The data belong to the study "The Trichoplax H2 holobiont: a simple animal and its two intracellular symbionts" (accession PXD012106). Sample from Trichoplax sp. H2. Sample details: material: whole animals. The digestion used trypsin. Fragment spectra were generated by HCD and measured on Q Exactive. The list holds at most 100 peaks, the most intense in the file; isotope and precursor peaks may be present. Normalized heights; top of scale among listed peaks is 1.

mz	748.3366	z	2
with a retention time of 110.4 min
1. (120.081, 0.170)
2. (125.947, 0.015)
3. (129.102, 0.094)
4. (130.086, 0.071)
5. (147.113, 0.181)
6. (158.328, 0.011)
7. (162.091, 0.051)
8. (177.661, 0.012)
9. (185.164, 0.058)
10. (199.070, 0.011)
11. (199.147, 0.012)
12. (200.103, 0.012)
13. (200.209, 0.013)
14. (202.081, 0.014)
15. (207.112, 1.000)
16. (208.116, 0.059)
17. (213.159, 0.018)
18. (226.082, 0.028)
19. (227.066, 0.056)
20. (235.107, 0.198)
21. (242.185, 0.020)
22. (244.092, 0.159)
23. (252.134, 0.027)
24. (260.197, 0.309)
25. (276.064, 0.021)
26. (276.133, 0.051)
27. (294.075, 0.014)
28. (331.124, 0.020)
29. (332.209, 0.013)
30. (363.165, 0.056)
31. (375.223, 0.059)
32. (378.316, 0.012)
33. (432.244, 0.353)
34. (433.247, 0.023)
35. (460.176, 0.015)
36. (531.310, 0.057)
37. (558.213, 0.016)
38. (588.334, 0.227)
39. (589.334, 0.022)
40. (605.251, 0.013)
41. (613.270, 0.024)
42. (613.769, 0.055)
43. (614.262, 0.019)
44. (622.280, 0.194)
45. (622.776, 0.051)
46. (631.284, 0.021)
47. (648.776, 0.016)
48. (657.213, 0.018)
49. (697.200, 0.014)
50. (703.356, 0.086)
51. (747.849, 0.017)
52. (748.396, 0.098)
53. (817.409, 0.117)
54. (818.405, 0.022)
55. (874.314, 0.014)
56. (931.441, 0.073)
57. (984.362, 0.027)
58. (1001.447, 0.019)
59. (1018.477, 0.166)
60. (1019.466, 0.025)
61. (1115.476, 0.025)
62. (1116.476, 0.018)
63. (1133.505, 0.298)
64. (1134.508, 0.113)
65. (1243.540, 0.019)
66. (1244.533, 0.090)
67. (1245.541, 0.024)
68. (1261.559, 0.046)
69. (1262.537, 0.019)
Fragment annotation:
147.113  y_1
260.197  y_2
375.223  y_3
432.244  y_4
531.310  y_5
588.334  y_6
703.356  y_7
817.409  y_8
931.441  y_9
1018.477  y_10
1133.505  y_11
1261.559  y_12
631.284  y_12^2
235.107  b_2
363.165  b_3
129.102  y_1-18
130.086  y_1-17
242.185  y_2-18
1001.447  y_10-17
1244.533  y_12-17
622.280  y_12-18^2
207.112  a_2
202.081  internal SN
244.092  internal QD
276.133  internal FQ
331.124  internal QDS
120.081  F immonium
208.116  a_2+i
433.247  y_4+i
589.334  y_6+i
622.776  y_12-18^2+i
1134.508  y_11+i
1245.541  y_12-17+i
Leading candidate: SFQDSNNDGVGDLK
Assignment confidence: 99%
Mods: none | Chemical formula: C61H94N18O26 | Mass error: -0.0 ppm | Bonds covered: 12 of 13